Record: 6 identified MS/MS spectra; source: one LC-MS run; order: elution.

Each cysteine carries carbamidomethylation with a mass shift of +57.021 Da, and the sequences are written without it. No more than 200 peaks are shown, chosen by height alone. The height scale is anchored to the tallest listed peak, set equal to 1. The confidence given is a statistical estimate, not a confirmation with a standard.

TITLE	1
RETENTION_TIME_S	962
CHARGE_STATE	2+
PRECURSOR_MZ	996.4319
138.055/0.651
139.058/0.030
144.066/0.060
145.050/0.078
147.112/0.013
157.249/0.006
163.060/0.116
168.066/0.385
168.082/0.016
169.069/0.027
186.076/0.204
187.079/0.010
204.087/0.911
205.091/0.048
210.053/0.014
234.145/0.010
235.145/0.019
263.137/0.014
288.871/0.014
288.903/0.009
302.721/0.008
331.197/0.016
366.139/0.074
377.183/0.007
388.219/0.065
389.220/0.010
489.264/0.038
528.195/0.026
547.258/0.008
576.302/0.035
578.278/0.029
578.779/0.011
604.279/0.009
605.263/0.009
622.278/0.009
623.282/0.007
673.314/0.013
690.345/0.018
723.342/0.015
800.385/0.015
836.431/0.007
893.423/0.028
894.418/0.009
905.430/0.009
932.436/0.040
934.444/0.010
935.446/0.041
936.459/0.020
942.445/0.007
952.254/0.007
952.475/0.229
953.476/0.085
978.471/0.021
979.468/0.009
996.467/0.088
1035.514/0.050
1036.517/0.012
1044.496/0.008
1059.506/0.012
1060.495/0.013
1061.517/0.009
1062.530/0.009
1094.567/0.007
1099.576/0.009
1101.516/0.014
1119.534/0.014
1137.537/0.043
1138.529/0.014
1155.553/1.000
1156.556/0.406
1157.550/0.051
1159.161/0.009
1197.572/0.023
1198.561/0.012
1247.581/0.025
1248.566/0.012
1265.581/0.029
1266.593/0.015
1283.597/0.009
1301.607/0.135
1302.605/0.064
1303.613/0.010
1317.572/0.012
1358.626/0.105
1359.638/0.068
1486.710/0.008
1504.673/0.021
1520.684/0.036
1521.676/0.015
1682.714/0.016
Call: YVN(+1038.38)STGPSK at M+1 90%
Theoretical neutral mass: 1989.8413 Da
Backbone bonds with an ion: 7 of 8
Ions assigned: 138.055 = HexNAc fragment, 139.058 = HexNAc fragment isotope, 144.066 = HexNAc fragment, 147.112 = y1+, 168.066 = HexNAc-2H2O, 169.069 = HexNAc-2H2O isotope, 186.076 = HexNAc-H2O, 187.079 = HexNAc-H2O isotope, 204.087 = HexNAc, 205.091 = HexNAc isotope, 234.145 = y2+, 235.145 = a2+, 263.137 = b2+, 331.197 = y3+, 366.139 = HexHexNAc, 388.219 = y4+, 389.220 = y4+ isotope, 489.264 = y5+, 528.195 = Hex2HexNAc, 576.302 = y6+, 578.278 = Y1++, 578.779 = Y1++ isotope, 673.314 = y7-NH3+, 690.345 = y7+, 952.475 = Y0+, 953.476 = Y0+ isotope, 1155.553 = Y1+, 1156.556 = Y1+ isotope, 1157.550 = Y1+ 2nd isotope, 1301.607 = Y1+Fuc+, 1302.605 = Y1+Fuc+ isotope, 1303.613 = Y1+Fuc+ 2nd isotope, 1358.626 = Y2+, 1359.638 = Y2+ isotope, 1504.673 = Y2+Fuc+, 1520.684 = Y3+, 1521.676 = Y3+ isotope, 1682.714 = Y4+

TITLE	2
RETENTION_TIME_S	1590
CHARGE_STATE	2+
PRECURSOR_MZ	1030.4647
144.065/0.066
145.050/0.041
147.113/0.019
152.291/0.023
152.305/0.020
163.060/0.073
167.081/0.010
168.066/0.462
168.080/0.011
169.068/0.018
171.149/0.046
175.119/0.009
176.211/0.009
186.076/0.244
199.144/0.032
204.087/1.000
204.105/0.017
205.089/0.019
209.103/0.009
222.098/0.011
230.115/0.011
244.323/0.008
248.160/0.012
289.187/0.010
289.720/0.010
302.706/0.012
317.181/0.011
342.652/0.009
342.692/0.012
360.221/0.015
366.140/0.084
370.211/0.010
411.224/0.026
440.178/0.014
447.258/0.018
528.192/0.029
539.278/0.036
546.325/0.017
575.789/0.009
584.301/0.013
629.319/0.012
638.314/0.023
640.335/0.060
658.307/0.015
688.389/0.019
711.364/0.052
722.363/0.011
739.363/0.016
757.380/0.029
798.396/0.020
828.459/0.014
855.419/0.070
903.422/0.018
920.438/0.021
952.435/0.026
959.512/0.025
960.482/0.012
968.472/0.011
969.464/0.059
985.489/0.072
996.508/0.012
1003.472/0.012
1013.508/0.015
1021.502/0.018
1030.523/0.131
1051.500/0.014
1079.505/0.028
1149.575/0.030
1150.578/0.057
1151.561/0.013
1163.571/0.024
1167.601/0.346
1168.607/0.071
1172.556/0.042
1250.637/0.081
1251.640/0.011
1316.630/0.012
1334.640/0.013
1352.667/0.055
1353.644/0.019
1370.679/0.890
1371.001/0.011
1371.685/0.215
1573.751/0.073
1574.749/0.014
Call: VVN(+892.32)GSATQYTK 90%
Theoretical neutral mass: 2058.9104 Da
Backbone bonds with an ion: 9 of 10
Ions assigned: 144.065 = HexNAc fragment, 147.113 = y1+, 168.066 = HexNAc-2H2O, 169.068 = HexNAc-2H2O isotope, 171.149 = a2+, 186.076 = HexNAc-H2O, 199.144 = b2+, 204.087 = HexNAc, 205.089 = HexNAc isotope, 230.115 = int TQ, 248.160 = y2+, 366.140 = HexHexNAc, 370.211 = b4+, 411.224 = y3+, 528.192 = Hex2HexNAc, 539.278 = y4+, 584.301 = Y0++, 629.319 = b7+, 640.335 = y5+, 711.364 = y6+, 739.363 = b8-H2O+, 757.380 = b8+, 798.396 = y7+, 855.419 = y8+, 903.422 = b9-NH3+, 920.438 = b9+, 952.435 = y9-NH3+, 969.464 = y9+, 1003.472 = b10-H2O+, 1021.502 = b10+, 1051.500 = y10-NH3+, 1167.601 = Y0+, 1168.607 = Y0+ isotope, 1370.679 = Y1+, 1371.685 = Y1+ isotope, 1573.751 = Y2+, 1574.749 = Y2+ isotope

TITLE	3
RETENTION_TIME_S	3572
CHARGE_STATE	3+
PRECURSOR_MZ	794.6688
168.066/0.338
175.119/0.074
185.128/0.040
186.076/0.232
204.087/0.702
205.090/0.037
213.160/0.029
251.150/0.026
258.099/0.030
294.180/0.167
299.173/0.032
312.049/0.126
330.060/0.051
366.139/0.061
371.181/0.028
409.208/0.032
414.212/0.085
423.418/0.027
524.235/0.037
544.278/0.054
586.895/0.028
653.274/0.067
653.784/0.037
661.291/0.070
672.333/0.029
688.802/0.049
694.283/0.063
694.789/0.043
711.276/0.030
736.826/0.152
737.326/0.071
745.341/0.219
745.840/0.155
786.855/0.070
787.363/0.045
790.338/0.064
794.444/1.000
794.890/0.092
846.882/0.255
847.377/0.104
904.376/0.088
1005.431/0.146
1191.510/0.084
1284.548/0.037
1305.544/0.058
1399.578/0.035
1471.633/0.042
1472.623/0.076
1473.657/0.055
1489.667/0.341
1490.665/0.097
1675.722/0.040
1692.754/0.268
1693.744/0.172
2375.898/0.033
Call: IAN(+892.32)WTNEHDDFK 90%
Theoretical neutral mass: 2380.9806 Da
Backbone bonds with an ion: 10 of 11
Ions assigned: 168.066 = HexNAc-2H2O, 185.128 = b2+, 186.076 = HexNAc-H2O, 204.087 = HexNAc, 205.090 = HexNAc isotope, 294.180 = y2+, 299.173 = b3+, 366.139 = HexHexNAc, 409.208 = y3+, 524.235 = y4+, 653.274 = y10++, 661.291 = y5+, 688.802 = y11++, 745.341 = Y0++, 745.840 = Y0++ isotope, 790.338 = y6+, 846.882 = Y1++, 847.377 = Y1++ isotope, 904.376 = y7+, 1005.431 = y8+, 1191.510 = y9+, 1305.544 = y10+, 1489.667 = Y0+, 1490.665 = Y0+ isotope, 1692.754 = Y1+, 1693.744 = Y1+ isotope

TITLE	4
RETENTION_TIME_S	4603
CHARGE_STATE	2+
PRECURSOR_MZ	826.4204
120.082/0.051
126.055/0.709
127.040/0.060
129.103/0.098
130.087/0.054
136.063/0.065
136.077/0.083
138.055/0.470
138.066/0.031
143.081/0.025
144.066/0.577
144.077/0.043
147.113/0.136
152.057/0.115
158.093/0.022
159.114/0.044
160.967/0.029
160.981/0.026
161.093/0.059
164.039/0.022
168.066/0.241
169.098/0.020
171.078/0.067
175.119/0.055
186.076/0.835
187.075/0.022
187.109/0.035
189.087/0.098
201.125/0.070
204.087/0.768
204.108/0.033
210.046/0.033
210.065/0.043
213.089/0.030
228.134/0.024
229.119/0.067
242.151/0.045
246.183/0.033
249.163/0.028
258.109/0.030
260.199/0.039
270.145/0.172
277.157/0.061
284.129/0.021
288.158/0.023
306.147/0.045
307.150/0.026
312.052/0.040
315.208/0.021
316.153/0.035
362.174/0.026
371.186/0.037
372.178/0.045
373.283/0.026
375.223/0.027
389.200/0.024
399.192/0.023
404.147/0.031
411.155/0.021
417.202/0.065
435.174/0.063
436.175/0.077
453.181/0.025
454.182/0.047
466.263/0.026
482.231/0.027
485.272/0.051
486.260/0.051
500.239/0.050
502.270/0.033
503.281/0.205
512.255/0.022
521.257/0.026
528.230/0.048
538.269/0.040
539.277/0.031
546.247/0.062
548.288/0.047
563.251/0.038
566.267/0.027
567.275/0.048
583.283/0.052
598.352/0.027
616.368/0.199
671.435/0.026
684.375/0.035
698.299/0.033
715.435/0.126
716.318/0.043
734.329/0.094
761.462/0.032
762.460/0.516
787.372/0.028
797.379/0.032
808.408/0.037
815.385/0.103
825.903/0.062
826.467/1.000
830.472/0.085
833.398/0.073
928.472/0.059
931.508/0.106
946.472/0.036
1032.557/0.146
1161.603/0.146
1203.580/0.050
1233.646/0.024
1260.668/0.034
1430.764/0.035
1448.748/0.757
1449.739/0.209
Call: TSVETTDVIQEVK plus O-linked sugar of composition HexNAc1 (+203.079 Da), site not determined 90%
Ions assigned: 129.103 = y1-H2O+, 130.087 = y1-NH3+, 138.055 = HexNAc fragment, 144.066 = HexNAc fragment, 147.113 = y1+, 159.114 = int SV-CO, 161.093 = a2+, 168.066 = HexNAc-2H2O, 169.098 = int SV-H2O, 171.078 = b2-H2O+, 186.076 = HexNAc-H2O, 187.109 = int SV, 189.087 = b2+, 201.125 = int VE-CO, 204.087 = HexNAc, 229.119 = int VE, 242.151 = int IQ, 246.183 = y2+, 258.109 = int QE, 270.145 = b3-H2O+, 288.158 = b3+, 316.153 = int SVE, 375.223 = y3+, 399.192 = b4-H2O+, 417.202 = b4+, 466.263 = y8++, 485.272 = y4-H2O+, 486.260 = y4-NH3+, 500.239 = b5-H2O+, 503.281 = y4+, 598.352 = y5-H2O+, 616.368 = y5+, 715.435 = y6+, 716.318 = b7-H2O+, 734.329 = b7+, 815.385 = b8-H2O+, 830.472 = y7+, 833.398 = b8+, 928.472 = b9-H2O+, 931.508 = y8+, 946.472 = b9+, 1032.557 = y9+, 1161.603 = y10+, 1203.580 = b11+, 1260.668 = y11+, 1448.748 = Y0+, 1449.739 = Y0+ isotope

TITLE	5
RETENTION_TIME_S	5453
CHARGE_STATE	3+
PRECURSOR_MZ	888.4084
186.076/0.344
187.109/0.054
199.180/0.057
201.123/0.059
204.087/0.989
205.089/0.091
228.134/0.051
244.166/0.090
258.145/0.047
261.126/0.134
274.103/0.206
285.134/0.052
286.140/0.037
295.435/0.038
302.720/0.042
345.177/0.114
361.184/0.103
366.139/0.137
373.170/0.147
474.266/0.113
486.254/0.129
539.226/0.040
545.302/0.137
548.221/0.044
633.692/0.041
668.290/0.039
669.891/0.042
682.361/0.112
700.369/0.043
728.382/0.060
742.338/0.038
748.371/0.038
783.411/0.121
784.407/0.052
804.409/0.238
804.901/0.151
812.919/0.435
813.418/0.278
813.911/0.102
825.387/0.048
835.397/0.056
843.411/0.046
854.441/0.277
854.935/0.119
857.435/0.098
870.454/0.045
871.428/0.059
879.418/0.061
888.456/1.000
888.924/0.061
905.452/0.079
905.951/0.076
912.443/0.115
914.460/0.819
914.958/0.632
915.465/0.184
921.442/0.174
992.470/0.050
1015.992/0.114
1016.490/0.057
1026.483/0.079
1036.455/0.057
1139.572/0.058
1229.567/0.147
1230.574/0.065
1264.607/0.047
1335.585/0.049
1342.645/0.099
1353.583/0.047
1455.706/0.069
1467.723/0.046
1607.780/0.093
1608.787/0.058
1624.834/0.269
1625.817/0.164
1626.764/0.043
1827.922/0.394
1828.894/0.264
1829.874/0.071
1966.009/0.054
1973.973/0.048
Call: SADVLLN(+1038.38)ETHALADR 90%
Theoretical neutral mass: 2662.1968 Da
Backbone bonds with an ion: 9 of 14
Ions assigned: 186.076 = HexNAc-H2O, 204.087 = HexNAc, 205.089 = HexNAc isotope, 228.134 = int LN, 274.103 = b3+, 286.140 = int ADV, 345.177 = a4+, 361.184 = y3+, 366.139 = HexHexNAc, 373.170 = b4+, 474.266 = y4+, 486.254 = b5+, 545.302 = y5+, 682.361 = y6+, 783.411 = y7+, 812.919 = Y0++, 813.418 = Y0++ isotope, 912.443 = y8+, 914.460 = Y1++, 914.958 = Y1++ isotope, 915.465 = Y1++ 2nd isotope, 1015.992 = Y2++, 1016.490 = Y2++ isotope, 1139.572 = y10+, 1624.834 = Y0+, 1973.973 = Y1+Fuc+

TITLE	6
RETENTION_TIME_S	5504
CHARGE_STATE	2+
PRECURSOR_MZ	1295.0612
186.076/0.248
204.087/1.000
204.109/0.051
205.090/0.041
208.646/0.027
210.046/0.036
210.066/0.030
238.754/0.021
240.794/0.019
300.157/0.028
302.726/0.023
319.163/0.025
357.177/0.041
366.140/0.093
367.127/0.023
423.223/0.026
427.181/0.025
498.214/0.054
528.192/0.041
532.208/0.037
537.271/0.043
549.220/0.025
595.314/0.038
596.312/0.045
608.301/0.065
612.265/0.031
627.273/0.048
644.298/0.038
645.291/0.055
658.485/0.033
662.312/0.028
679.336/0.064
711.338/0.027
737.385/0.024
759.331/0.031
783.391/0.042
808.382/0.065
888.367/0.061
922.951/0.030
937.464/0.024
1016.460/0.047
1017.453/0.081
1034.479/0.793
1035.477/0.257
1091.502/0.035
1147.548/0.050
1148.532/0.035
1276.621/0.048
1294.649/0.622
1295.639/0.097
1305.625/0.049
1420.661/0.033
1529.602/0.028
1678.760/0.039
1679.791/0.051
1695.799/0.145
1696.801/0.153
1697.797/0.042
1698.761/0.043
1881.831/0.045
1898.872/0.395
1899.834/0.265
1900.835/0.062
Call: FEN(+892.32)GTIPEEAANFEK at M+1 90%
Theoretical neutral mass: 2587.0960 Da
Backbone bonds with an ion: 9 of 14
Ions assigned: 186.076 = HexNAc-H2O, 204.087 = HexNAc, 205.090 = HexNAc isotope, 366.140 = HexHexNAc, 423.223 = y3+, 427.181 = int PEEA, 498.214 = int PEEAA, 528.192 = Hex2HexNAc, 532.208 = b5-NH3+, 537.271 = y4+, 549.220 = b5+, 608.301 = y5+, 644.298 = b6-H2O+, 645.291 = b6-NH3+, 662.312 = b6+, 679.336 = y6+, 808.382 = y7+, 1016.460 = y9-H2O+, 1017.453 = b9+, 1034.479 = y9+, 1035.477 = y9+ isotope, 1147.548 = y10+, 1305.625 = y12+, 1420.661 = b13+, 1695.799 = Y0+, 1696.801 = Y0+ isotope, 1697.797 = Y0+ 2nd isotope, 1898.872 = Y1+

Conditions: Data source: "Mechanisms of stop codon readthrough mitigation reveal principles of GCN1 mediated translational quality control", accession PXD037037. Species listed for the study: Caenorhabditis elegans and Homo sapiens. Peptides were generated by digestion with trypsin. The instrument was Q Exactive HF, and the fragmentation method was HCD.